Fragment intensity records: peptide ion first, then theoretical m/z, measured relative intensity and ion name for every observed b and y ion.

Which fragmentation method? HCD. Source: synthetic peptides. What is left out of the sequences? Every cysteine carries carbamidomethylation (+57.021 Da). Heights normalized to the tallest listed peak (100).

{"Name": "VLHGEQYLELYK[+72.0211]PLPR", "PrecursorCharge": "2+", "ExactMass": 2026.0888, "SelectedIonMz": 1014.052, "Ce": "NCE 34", "MZ": [175.119, 213.160, 272.172, 350.219, 482.309, 682.425, 845.488, 907.975, 940.489, 958.572, 1087.615, 1200.699, 1363.762, 1491.821, 1620.863, 1677.885], "intensity": [100.00, 49.54, 18.42, 49.34, 24.89, 14.99, 22.64, 54.74, 12.22, 27.66, 37.08, 25.51, 21.50, 22.28, 14.64, 64.75], "ann": ["y1", "b2", "y2", "b3", "y4", "y5", "y6", "y14++", "b8", "y7", "y8", "y9", "y10", "y11", "y12", "y13"]}

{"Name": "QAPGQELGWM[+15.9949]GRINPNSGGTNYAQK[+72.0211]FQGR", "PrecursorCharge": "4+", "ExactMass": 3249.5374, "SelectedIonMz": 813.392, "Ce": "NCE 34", "MZ": [175.119, 200.103, 297.156, 848.906, 905.927, 955.452, 964.456, 1007.142, 1034.487, 1041.500, 1091.508, 1142.548], "intensity": [100.00, 30.52, 12.09, 10.84, 15.01, 24.78, 20.92, 7.32, 20.07, 23.71, 33.37, 44.58], "ann": ["y1", "b2", "b3", "y15++", "y16++", "b18++", "b26+++", "b27+++", "b20++", "y28+++", "b21++", "y20++"]}

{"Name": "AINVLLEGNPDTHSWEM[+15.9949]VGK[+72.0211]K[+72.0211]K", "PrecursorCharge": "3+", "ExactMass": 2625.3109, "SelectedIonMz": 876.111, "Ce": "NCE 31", "MZ": [147.113, 185.128, 299.171, 347.229, 398.240, 511.324, 547.345, 604.366, 624.408, 695.345, 703.435, 745.869, 753.451, 824.410, 850.470, 851.909, 908.930, 937.441, 962.449, 1001.962, 1011.983, 1040.494, 1058.504, 1115.046, 1136.595, 1164.581, 1165.592, 1221.602, 1252.624, 1389.683, 1461.733, 1490.731, 1702.811, 1776.855], "intensity": [38.31, 49.39, 100.00, 16.91, 65.33, 18.15, 9.56, 13.79, 3.00, 13.46, 3.64, 9.59, 4.94, 11.43, 3.18, 19.67, 5.40, 14.39, 3.78, 10.52, 4.46, 14.56, 27.44, 10.76, 2.82, 14.32, 7.61, 5.70, 7.07, 1.79, 4.85, 11.41, 8.15, 1.15], "ann": ["y1", "b2", "b3", "y2", "b4", "b5", "y3", "y4", "b6", "y10++", "y5", "y11++", "b7", "b15++", "y6", "y13++", "y14++", "y15++", "b17++", "y16++", "b18++", "b19++", "y17++", "y18++", "b11", "y19++", "y8", "y20++", "y9", "y10", "b14", "y11", "y13", "b16"]}

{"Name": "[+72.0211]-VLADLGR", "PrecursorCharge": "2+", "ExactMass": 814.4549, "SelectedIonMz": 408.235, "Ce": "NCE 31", "MZ": [172.097, 175.119, 230.629, 232.140, 285.181, 322.690, 345.224, 356.218, 460.251, 471.245, 531.289, 641.350, 644.373], "intensity": [14.45, 7.98, 0.17, 6.04, 22.17, 4.29, 50.78, 1.45, 69.38, 1.47, 100.00, 0.12, 53.42], "ann": ["b1", "y1", "y4++", "y2", "b2", "y6++", "y3", "b3", "y4", "b4", "y5", "b6", "y6"]}

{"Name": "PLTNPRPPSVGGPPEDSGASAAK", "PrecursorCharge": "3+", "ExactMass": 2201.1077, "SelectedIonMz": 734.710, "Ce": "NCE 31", "MZ": [145.097, 147.113, 211.144, 218.150, 289.187, 296.158, 312.192, 376.219, 426.235, 447.256, 466.720, 480.767, 515.246, 523.287, 530.301, 543.757, 558.812, 587.322, 591.310, 621.802, 635.849, 665.318, 679.389, 706.337, 713.844, 748.896, 762.370, 806.410, 835.379, 840.421, 849.926, 878.437, 888.947, 932.432, 945.969, 960.526, 996.493, 1028.508, 1029.485, 1053.035, 1059.595, 1086.506, 1116.616, 1143.528, 1173.637, 1329.628, 1523.734], "intensity": [0.72, 33.40, 60.35, 19.92, 8.00, 0.31, 12.24, 12.66, 11.55, 4.32, 5.82, 3.51, 75.88, 0.78, 17.64, 2.44, 3.45, 14.62, 19.54, 3.78, 8.07, 2.71, 7.03, 16.91, 2.74, 1.09, 10.21, 1.02, 8.89, 0.82, 0.58, 3.01, 48.07, 33.72, 25.66, 4.82, 100.00, 1.12, 10.50, 27.64, 2.95, 1.81, 3.87, 8.83, 23.86, 1.35, 0.93], "ann": ["y3++", "y1", "b2", "y2", "y3", "y7++", "b3", "y4", "b4", "y5", "y10++", "b9++", "y11++", "b5", "b10++", "y12++", "b11++", "b12++", "y7", "y14++", "b13++", "y15++", "b6", "y8", "y16++", "b15++", "y17++", "b16++", "y9", "y18++", "b17++", "b18++", "y19++", "y10", "y20++", "b9", "y21++", "b22++", "y11", "y22++", "b10", "y12", "b11", "y13", "b12", "y15", "y17"]}

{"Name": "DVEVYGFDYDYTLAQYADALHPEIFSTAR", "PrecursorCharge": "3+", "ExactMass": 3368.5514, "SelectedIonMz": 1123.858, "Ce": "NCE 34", "MZ": [175.119, 215.103, 344.145, 347.204, 434.236, 443.214, 581.304, 606.277, 694.388, 823.431, 895.447, 920.484, 951.989, 1002.513, 1057.542, 1084.045, 1141.558, 1170.627, 1241.664, 1280.603, 1356.691, 1427.728, 1590.791, 1718.850, 1789.887, 1902.971], "intensity": [12.43, 71.58, 100.00, 3.45, 5.94, 19.58, 9.17, 4.03, 7.50, 3.38, 7.40, 90.58, 5.75, 3.85, 39.89, 5.87, 3.34, 15.36, 21.07, 6.24, 16.35, 16.39, 11.83, 7.46, 4.86, 4.38], "ann": ["y1", "b2", "b3", "y3", "y4", "b4", "y5", "b5", "y6", "y7", "y16++", "y8", "y17++", "y18++", "y9", "y19++", "y20++", "y10", "y11", "y22++", "y12", "y13", "y14", "y15", "y16", "y17"]}

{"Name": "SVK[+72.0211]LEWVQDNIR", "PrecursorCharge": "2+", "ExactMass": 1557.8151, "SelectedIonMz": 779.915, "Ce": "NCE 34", "MZ": [175.119, 187.108, 288.203, 387.224, 402.246, 500.308, 517.273, 629.350, 645.331, 744.400, 930.479, 1059.522, 1172.606, 1372.722], "intensity": [36.74, 6.35, 5.93, 61.52, 25.15, 4.59, 14.15, 3.44, 41.77, 42.80, 81.88, 100.00, 85.45, 21.34], "ann": ["y1", "b2", "y2", "b3", "y3", "b4", "y4", "b5", "y5", "y6", "y7", "y8", "y9", "y10"]}

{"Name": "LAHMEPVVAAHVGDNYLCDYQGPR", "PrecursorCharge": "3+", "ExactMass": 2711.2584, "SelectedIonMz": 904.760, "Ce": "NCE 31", "MZ": [175.119, 185.128, 227.118, 272.172, 322.187, 329.193, 439.234, 453.228, 578.800, 582.270, 620.315, 679.323, 714.359, 729.309, 735.342, 778.392, 778.844, 847.373, 852.912, 877.460, 895.373, 909.454, 948.497, 967.944, 989.469, 1008.457, 1019.534, 1046.983, 1066.005, 1130.526, 1156.593, 1171.520, 1196.047, 1255.662, 1285.563, 1400.590, 1457.611, 1556.680, 1693.739], "intensity": [69.73, 7.07, 4.11, 15.47, 100.00, 51.56, 8.86, 23.83, 15.56, 38.96, 38.45, 20.92, 3.56, 1.48, 8.96, 9.75, 2.92, 34.64, 9.01, 5.90, 21.79, 13.05, 4.80, 3.59, 3.34, 19.13, 33.08, 3.88, 33.79, 36.91, 1.23, 5.70, 12.61, 1.46, 10.80, 14.26, 13.50, 35.47, 9.42], "ann": ["y1", "b2", "b4++", "y2", "b3", "y3", "b8++", "b4", "b11++", "b5", "y5", "b6", "b14++", "y12++", "y6", "b7", "y13++", "y14++", "b16++", "b8", "y7", "b17++", "b9", "y17++", "b18++", "y8", "b10", "b19++", "y19++", "y20++", "b11", "y9", "y21++", "b12", "y10", "y11", "y12", "y13", "y14"]}

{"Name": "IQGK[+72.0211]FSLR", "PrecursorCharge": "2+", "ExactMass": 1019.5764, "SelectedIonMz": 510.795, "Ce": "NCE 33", "MZ": [175.119, 242.150, 288.203, 299.171, 361.713, 375.235, 454.253, 499.287, 522.303, 722.420, 779.441, 907.500], "intensity": [9.55, 10.76, 3.71, 1.36, 1.27, 11.97, 1.10, 0.36, 21.29, 6.30, 100.00, 22.77], "ann": ["y1", "b2", "y2", "b3", "y5++", "y3", "y7++", "b4", "y4", "y5", "y6", "y7"]}

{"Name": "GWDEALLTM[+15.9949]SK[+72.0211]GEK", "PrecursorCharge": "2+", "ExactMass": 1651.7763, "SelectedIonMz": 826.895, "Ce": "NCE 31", "MZ": [147.113, 244.108, 276.155, 333.177, 359.135, 533.293, 620.325, 672.299, 767.360, 785.383, 868.408, 981.492, 1033.466, 1094.576, 1165.613, 1294.656], "intensity": [88.48, 100.00, 8.43, 61.96, 49.54, 4.19, 65.72, 16.82, 75.39, 26.78, 63.48, 77.49, 6.37, 58.89, 39.79, 6.05], "ann": ["y1", "b2", "y2", "y3", "b3", "y4", "y5", "b6", "y6", "b7", "y7", "y8", "b9", "y9", "y10", "y11"]}

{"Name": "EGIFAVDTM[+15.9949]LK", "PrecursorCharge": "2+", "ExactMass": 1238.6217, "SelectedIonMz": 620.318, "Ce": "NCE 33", "MZ": [147.113, 187.071, 260.197, 300.155, 312.157, 407.232, 508.280, 623.307, 722.375, 793.412, 940.481], "intensity": [100.00, 53.03, 20.18, 31.49, 28.52, 21.34, 34.94, 52.20, 55.47, 54.20, 55.27], "ann": ["y1", "b2", "y2", "b3", "y5++", "y3", "y4", "y5", "y6", "y7", "y8"]}